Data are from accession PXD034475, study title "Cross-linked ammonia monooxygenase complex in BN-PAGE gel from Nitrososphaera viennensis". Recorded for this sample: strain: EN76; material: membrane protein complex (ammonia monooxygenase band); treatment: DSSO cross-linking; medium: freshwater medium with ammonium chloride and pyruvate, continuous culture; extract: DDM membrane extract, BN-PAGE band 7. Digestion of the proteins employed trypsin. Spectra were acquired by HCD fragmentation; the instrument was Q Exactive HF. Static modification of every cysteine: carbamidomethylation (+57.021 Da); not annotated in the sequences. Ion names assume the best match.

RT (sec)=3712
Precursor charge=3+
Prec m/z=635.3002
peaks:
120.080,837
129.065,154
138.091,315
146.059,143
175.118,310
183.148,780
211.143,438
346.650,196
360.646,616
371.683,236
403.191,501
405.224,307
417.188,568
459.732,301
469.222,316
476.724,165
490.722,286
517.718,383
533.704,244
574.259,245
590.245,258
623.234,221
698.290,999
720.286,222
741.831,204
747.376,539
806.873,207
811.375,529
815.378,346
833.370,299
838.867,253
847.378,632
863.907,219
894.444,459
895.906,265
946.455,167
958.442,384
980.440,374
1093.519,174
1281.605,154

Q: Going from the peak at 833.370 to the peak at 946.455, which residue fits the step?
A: Taking the difference yields 113.085, in agreement with leucine or isoleucine (L/I), residue mass 113.084.

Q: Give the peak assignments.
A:
ion	m/z
y1+	175.118
y3+	469.222
y5+	698.290
y6+	811.375
y7+	958.442
y11++	741.831
y13++	847.378
y14++	895.906
b2+	211.143
b7+	833.370
b7++	417.188
b8+	946.455
b9+	1093.519
y3-CH4SO+	405.224
y6-CH4SO+	747.376
y7-CH4SO+	894.444
y10-CH4SO+	1281.605
y13-CH4SO++	815.378
y13-NH3++	838.867
y14-CH4SO++	863.907
a2+	183.148
int(PNHNC)	623.234
int(PPNHNC)	720.286
Imm-F	120.080

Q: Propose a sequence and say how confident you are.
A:
1) LPPNHNCLFINDFM[+15.9949]R (very strong, 99%)

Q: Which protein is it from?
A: Peptidase M50 (Modular protein) (NVIE_026290, A0A060HN48), residues 29 to 43.

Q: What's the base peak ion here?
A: m/z 698.290, ion y5+, the last 5 residues (NDFMR), charge 1+.